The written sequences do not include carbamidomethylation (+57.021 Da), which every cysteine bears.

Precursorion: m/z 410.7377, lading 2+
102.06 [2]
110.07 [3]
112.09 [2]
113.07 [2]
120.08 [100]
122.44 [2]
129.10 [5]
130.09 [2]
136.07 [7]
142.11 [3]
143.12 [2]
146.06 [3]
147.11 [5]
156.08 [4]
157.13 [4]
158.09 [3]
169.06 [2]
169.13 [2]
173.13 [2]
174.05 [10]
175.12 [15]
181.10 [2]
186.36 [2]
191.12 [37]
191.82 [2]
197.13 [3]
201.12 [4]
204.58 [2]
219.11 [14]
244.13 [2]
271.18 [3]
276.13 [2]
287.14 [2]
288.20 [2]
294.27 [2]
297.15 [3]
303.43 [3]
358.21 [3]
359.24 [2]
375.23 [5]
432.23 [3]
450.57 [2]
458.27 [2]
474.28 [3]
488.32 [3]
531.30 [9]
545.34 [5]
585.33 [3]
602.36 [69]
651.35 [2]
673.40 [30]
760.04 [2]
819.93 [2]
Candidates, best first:
1) FAGGLSLR [99%]
PTMs: none; Formula: C37H61N11O10; Theoretical neutral mass: 819.4603 Da; Precursor error: +0.7 ppm; Explained intensity: 74%; Bond coverage: 7 of 7; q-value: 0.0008; Source protein: Polyketide synthase Pks13 (pks13, I6X8D2); Position in protein: 810-817; Species: Mycobacterium tuberculosis; Observed mass: 819.461 Da; Peptide ends: one end was not made by the enzyme; Order taken from the database: none
Fragment assignments: 112.09 = Imm-R-NH3, 120.08 = Imm-F, 158.09 = y1-NH3, 173.13 = internal-LS-CO, 175.12 = y1, 191.12 = a2, 201.12 = internal-LS, 219.11 = b2, 271.18 = y2-NH3, 276.13 = b3, 288.20 = y2, 358.21 = y3-NH3, 375.23 = y3, 488.32 = y4, 545.34 = y5, 585.33 = y6-NH3, 602.36 = y6, 673.40 = y7

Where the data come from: The study's record names Homo sapiens and Mycobacterium tuberculosis H37Rv. The sample: material: exhaled breath condensate; extract: total protein, trypsin digest. The protein sample was treated with trypsin for digestion. Acquisition instrument: Q Exactive HF-X.